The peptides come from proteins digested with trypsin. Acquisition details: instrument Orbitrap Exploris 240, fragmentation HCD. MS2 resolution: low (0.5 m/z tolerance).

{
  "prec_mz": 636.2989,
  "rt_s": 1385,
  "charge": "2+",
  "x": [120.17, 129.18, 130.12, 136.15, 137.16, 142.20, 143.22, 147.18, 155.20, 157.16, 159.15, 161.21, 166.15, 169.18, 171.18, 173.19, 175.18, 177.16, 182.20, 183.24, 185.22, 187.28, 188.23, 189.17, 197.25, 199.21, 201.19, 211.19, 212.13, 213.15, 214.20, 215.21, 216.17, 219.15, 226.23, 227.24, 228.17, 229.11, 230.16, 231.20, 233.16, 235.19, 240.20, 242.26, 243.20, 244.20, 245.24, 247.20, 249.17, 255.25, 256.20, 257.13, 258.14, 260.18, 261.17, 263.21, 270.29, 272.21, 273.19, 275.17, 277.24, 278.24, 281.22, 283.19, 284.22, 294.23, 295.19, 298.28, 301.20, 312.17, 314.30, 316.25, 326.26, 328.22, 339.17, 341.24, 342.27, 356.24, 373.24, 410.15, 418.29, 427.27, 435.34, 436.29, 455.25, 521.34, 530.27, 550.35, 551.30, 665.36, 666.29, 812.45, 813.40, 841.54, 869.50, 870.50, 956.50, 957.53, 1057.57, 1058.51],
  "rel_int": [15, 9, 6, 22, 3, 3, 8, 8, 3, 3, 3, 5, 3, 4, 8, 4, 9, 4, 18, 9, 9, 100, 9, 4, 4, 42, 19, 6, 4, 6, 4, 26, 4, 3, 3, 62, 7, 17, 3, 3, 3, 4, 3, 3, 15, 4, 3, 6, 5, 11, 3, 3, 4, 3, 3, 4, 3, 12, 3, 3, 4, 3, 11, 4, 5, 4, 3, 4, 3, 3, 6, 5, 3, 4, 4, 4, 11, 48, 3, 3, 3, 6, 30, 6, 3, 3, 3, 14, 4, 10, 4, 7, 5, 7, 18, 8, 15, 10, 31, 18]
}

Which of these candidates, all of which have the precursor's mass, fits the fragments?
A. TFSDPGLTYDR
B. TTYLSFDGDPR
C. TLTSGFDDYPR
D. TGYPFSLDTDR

Answer: C

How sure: very high
Peak labels:
187.28,a2
1057.57,y9
435.34,y3
215.21,b2
136.15,immonium Y
869.50,y7
1058.51,y9 13C
120.17,immonium F
956.50,y8
550.35,y4
272.21,y2
255.25,y2-17
957.53,y8 13C
665.36,y5
175.18,y1
870.50,y7 13C
812.45,y6
436.29,y3 13C
316.25,b3
813.40,y6 13C
298.28,b3-18
551.30,y4 13C
197.25,b2-18
666.29,y5 13C
418.29,y3-17
157.16,y1-18